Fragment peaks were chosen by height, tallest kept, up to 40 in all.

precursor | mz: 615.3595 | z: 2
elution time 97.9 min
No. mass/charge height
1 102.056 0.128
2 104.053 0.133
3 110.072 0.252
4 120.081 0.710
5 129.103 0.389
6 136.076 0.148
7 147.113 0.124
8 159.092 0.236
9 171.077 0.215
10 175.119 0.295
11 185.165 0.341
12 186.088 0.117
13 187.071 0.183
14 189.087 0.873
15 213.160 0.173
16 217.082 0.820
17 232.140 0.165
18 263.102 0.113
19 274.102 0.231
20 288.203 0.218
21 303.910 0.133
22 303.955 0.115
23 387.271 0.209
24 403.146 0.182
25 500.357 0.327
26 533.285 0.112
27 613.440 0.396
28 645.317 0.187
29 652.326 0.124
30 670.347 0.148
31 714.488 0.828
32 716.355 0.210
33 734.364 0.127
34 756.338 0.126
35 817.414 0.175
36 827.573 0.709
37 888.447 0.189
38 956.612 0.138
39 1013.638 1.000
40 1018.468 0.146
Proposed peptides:
* SEGELTLLVLR (almost certain)
Modifications: none | Molecular formula: C54H96N14O18 | Calculated monoisotopic mass: 1228.7027 Da | Mass error: +1.4 ppm | Neutral mass: 1228.704 Da | Stretches of unproven order: S1-E2
Peak labels: 102.056 [immonium E]; 175.119 [y_1]; 185.165 [internal LV-CO]; 187.071 [internal EG]; 189.087 [a_2]; 213.160 [internal LV]; 217.082 [b_2]; 274.102 [b_3]; 288.203 [y_2]; 387.271 [y_3]; 403.146 [b_4]; 500.357 [y_4]; 613.440 [y_5]; 714.488 [y_6]; 827.573 [y_7]; 956.612 [y_8]; 1013.638 [y_9]

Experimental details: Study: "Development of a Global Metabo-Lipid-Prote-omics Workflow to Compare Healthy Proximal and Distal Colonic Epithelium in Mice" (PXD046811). Origin (species): Mus musculus. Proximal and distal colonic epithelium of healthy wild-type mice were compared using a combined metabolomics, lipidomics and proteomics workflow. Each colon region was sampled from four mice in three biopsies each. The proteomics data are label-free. Sample conditions: genotype: wild type; health: healthy. The peptides result from digestion with trypsin. Setup: Q Exactive HF-X, HCD.